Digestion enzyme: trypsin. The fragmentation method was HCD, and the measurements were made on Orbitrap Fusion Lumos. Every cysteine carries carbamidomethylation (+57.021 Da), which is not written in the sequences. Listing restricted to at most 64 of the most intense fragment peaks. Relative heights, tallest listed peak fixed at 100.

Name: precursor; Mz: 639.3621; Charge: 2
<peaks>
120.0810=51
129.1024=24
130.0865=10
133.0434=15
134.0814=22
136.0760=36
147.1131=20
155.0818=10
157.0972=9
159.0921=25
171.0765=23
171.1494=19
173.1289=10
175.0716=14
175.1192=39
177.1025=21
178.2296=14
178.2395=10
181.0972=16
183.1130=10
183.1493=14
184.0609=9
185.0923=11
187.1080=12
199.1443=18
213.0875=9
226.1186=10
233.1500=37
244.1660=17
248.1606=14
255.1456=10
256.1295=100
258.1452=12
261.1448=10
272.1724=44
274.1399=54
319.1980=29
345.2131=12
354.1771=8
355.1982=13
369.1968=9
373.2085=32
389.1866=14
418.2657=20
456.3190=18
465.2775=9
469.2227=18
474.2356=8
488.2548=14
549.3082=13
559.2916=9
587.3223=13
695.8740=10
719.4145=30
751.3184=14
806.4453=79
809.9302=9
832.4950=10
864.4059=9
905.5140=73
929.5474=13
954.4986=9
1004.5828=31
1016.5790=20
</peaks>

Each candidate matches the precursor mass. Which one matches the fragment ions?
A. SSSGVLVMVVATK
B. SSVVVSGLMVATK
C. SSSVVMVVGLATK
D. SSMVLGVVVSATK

Answer B: SSVVVSGLMVATK. Per candidate, the matched b and y ions number 5 for A, 12 for B, 4 for C and 4 for D.

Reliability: high
Labelled peaks: y_1+ at 147.1131, y_2+ at 248.1606, y_3+ at 319.1980, y_4+ at 418.2657, y_5+ at 549.3082, y_7+ at 719.4145, y_8+ at 806.4453, y_9+ at 905.5140, y_10+ at 1004.5828, b_2+ at 175.0716, b_3+ at 274.1399, b_4+ at 373.2085, y_1-H2O+ at 129.1024, y_1-NH3+ at 130.0865, b_3-H2O+ at 256.1295, b_4-H2O+ at 355.1982, a_4+ at 345.2131, int. VV-CO at 171.1494, int. SV at 187.1080, int. VV at 199.1443, int. SGL at 258.1452, int. SGLM at 389.1866